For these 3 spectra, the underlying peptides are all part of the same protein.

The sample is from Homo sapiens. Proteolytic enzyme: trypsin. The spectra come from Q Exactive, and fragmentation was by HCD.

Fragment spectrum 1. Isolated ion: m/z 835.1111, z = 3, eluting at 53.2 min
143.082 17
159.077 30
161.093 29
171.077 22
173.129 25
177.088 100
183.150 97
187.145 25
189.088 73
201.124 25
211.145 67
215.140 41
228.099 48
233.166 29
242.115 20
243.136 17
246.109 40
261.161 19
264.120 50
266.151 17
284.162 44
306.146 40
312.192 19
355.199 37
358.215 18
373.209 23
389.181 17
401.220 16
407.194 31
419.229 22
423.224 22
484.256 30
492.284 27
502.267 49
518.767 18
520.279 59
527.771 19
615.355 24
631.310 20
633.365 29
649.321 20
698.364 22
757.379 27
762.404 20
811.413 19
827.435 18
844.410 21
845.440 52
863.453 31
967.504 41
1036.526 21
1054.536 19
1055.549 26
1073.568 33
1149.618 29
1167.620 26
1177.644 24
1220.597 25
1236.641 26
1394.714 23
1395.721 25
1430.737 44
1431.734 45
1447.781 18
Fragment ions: y2 177.088, y3 264.120, y8 757.379, y9 844.410, y12 1220.597, y14 1430.737, b2 215.140, b4 373.209, b5 520.279, b6 633.365, b7 762.404, b8 863.453, y2-H2O 159.077, y3-H2O 246.109, b3-H2O 284.162, b4-H2O 355.199, b5-H2O 502.267, b6-H2O 615.355, b8-H2O 845.440, b20-NH3^2 1055.549, a2 187.145, a5 492.284, int. TS-CO 161.093, int. TS-H2O 171.077, int. SL-CO 173.129, int. PI-CO 183.150, int. TS 189.088, int. SL 201.124, int. PI 211.145, int. FI-CO 233.166, int. IE 243.136, int. FI 261.161, int. SAF 306.146, int. TPI 312.192, int. PLF 358.215, int. TSAF 407.194, int. SAFI 419.229, y14 13C 1431.734
Assignment: LTSAFIETPIPLFTQSHGVSLSTG
Certainty: 99%

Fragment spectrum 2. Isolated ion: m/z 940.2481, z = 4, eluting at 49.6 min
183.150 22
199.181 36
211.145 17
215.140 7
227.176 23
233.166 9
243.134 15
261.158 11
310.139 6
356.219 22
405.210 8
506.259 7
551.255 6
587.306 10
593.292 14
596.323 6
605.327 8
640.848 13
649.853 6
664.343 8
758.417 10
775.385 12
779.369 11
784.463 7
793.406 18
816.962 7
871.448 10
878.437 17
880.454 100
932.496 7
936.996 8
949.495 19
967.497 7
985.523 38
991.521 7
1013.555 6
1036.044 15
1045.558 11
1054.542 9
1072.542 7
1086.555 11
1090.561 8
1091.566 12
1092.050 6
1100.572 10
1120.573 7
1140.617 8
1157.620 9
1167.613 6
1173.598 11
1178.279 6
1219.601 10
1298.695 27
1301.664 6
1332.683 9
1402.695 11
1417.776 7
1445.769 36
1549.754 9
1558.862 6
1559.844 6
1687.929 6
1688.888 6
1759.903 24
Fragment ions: y3 261.158, y5 405.210, y6 506.259, y7 593.292, y9 793.406, y11 949.495, y12 1086.555, y13 1173.598, y15 1402.695, y16 1549.754, y16^2 775.385, y18 1759.903, y18^2 880.454, y19^2 936.996, y20^2 985.523, y21^2 1036.044, y22^2 1100.572, b2 227.176, b3 356.219, b10 1140.617, b12 1298.695, b12^2 649.853, b13 1445.769, b14 1558.862, y18-H2O^2 871.448, y22-H2O^2 1091.566, y22-NH3^2 1092.050, b11-H2O^2 605.327, b12-H2O^2 640.848, b18-NH3^2 991.521, a2 199.181, a13 1417.776, int. PI-CO 183.150, int. PI 211.145, int. LT 215.140, int. IE 243.134
Assignment: IIEIEGN[Deamidated]RLTSAFIETPIPLFTQSHGVSLSTGSGGK
Certainty: 90%

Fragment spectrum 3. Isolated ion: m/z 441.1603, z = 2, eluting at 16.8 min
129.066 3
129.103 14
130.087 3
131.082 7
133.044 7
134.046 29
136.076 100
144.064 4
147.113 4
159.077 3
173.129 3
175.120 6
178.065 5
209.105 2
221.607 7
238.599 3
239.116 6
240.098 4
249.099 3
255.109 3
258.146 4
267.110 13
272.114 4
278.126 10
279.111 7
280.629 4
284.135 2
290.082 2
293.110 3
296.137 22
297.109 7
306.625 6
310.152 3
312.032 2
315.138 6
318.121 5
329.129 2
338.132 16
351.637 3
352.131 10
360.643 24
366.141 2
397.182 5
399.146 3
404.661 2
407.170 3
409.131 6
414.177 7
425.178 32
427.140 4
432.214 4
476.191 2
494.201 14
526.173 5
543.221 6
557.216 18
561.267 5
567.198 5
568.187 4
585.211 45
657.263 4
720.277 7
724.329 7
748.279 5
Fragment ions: y1 134.046, y2 297.109, b2 159.077, b3 296.137, b4 425.178, b5 585.211, b5^2 293.110, b6 748.279, b3-H2O 278.126, b4-H2O 407.170, b5-H2O 567.198, a2 131.082, a4 397.182, a5 557.216, a6 720.277, int. AH 209.105, int. HE-CO 239.116, int. HE-H2O 249.099, int. HE 267.110, int. EC[Carbamidomethyl] 290.082, int. HEC[Carbamidomethyl]-H2O 409.131, int. HEC[Carbamidomethyl] 427.140, C(cam) immonium 133.044, Y immonium 136.076
Assignment: SAHEC[Carbamidomethyl]YD
Certainty: 90%

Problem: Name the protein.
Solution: Filensin (BFSP1, Q12934).

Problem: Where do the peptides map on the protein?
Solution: SAHECYD (255-261), IIEIEGNRLTSAFIETPIPLFTQSHGVSLSTGSGGK (312-347), LTSAFIETPIPLFTQSHGVSLSTG (320-343).

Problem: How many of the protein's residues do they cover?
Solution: Coverage 6% (43/665 residues).